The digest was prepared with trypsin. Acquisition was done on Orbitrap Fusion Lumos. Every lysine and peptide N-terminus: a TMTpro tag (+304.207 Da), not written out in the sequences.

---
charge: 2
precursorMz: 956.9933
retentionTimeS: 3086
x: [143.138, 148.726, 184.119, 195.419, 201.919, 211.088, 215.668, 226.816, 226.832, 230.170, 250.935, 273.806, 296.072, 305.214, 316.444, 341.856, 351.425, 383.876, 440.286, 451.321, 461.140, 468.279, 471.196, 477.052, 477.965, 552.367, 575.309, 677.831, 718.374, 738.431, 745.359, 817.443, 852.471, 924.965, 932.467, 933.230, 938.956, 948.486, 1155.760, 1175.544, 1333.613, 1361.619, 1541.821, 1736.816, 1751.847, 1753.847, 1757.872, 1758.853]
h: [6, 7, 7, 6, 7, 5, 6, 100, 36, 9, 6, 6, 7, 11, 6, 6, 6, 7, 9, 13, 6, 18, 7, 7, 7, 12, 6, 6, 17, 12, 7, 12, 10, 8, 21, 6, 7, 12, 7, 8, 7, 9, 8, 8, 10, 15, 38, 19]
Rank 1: YSYVDENGETK
Confidence in the match: near certain
Modifications: only the fixed ones
Chemical formula: C72[13C]14H131N15[15N]4O29
Calculated mass: 1911.9711 Da
Precursor error: +0.5 ppm
Share of listed intensity explained: 28%
Backbone bonds with an ion: 8 of 10
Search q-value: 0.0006
Neutral mass: 1911.972 Da
Order not fixed by the main ion series: S2-Y3, G8-E9
Labelled peaks: y1 = 451.321, y2 = 552.367, y4 = 738.431, y5 = 852.471, b1 = 468.279, b3 = 718.374, b4 = 817.443, b5 = 932.467, b7 = 1175.544, b9 = 1361.619, a1 = 440.286, precursor-NH3²⁺ = 948.486, cleaved tag = 305.214